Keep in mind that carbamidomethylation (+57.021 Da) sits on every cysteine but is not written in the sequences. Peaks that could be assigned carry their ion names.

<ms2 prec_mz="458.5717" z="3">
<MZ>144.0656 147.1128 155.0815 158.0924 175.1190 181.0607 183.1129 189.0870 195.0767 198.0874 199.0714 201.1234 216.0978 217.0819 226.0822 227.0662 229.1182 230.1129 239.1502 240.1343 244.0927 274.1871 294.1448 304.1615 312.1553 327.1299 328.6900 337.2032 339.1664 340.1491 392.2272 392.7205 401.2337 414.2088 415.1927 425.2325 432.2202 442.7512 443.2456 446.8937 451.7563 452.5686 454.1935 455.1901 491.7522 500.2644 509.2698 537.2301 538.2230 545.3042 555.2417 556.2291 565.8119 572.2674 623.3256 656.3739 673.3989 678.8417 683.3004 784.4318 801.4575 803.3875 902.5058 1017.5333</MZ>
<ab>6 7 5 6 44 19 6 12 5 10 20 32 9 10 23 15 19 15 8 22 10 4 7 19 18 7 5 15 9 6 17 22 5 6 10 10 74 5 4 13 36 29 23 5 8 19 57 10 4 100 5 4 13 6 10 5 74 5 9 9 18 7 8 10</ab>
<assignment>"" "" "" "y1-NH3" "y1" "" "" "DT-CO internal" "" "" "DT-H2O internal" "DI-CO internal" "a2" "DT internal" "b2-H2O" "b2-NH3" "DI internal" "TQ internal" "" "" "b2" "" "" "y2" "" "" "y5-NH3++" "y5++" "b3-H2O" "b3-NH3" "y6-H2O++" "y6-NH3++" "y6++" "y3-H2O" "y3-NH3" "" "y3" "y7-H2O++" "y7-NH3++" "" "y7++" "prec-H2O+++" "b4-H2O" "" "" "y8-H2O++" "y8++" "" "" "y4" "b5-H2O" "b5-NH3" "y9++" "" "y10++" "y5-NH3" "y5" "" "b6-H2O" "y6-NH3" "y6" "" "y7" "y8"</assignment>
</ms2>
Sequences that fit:
1. QDIDTQKIQER (confidence 0.99)
Modified residues: none; Theoretical neutral mass: 1372.6947 Da; Error: -1.0 ppm; Intensity explained: 82%; Bonds covered: 10 of 10; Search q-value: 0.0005; Species: Homo sapiens; Precursor neutral mass: 1372.693 Da; Residues whose order the peaks leave open: none

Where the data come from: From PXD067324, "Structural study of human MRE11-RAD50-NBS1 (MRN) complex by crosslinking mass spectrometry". The material is from Homo sapiens. Crosslinking mass spectrometry of purified recombinant human MRE11-RAD50-NBS1 (MRN) complex bound to DNA in the presence of ATM, to support cryo-EM structural models of DNA end sensing. One crosslinked gel sample was injected twice with two stepped collision energy settings. The sample: material: purified recombinant MRN complex with ATM and DNA; strain: Expi293F (expression host); treatment: BS3 crosslinking with 80 bp dsDNA, ATP and ATM; extract: in-gel trypsin digest. The protease here was trypsin. Acquisition was done on Orbitrap Exploris 480. Note that fragments of known charge are reported as if singly charged.